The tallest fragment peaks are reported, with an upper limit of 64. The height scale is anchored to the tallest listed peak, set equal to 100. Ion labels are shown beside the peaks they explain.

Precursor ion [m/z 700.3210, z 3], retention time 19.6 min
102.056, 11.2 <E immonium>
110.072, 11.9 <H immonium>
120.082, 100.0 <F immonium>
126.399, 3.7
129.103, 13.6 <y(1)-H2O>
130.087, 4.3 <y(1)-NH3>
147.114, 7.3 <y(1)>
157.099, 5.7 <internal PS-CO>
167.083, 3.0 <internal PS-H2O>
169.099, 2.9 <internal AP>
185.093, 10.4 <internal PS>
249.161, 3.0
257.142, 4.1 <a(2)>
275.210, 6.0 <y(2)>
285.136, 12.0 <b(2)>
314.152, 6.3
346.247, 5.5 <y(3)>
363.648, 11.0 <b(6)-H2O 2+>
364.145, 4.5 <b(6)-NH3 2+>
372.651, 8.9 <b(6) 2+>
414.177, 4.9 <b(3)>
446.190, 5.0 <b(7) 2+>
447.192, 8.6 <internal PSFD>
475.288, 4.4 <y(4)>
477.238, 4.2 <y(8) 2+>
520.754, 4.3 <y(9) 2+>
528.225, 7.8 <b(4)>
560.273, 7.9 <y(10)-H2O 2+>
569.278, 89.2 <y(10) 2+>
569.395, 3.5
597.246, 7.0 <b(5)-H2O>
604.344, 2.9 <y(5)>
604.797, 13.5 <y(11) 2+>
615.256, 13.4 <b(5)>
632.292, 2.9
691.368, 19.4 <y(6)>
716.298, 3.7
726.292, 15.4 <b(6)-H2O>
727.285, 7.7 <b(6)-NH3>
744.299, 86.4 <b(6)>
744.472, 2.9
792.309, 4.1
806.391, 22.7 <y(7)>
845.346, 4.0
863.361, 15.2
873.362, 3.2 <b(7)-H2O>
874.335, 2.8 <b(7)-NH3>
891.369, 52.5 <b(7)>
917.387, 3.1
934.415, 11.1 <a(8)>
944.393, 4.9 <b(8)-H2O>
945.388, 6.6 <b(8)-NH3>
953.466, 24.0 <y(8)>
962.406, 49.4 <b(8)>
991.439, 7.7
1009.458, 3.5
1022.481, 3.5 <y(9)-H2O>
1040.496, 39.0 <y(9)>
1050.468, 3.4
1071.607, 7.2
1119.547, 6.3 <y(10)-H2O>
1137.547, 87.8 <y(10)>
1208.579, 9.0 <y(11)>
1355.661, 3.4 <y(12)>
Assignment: HFENSEFAPSFDSEEAKK
Certainty: secure
Modifications: none | Molecular formula: C93H131N23O33 | Share of listed intensity explained: 92% | Cleavages seen: 16 of 17 | Order taken from the database: H1-F2

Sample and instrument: The sample: material: cells; genotype: wild type; treatment: electron donor: ethanol; dose: 20 mM; medium: sulfate basal medium with cobalt and vitamin B12; time: mid-exponential phase. Protein cleavage by trypsin. For these measurements the instrument was Orbitrap Exploris 480 and fragmentation was done by HCD.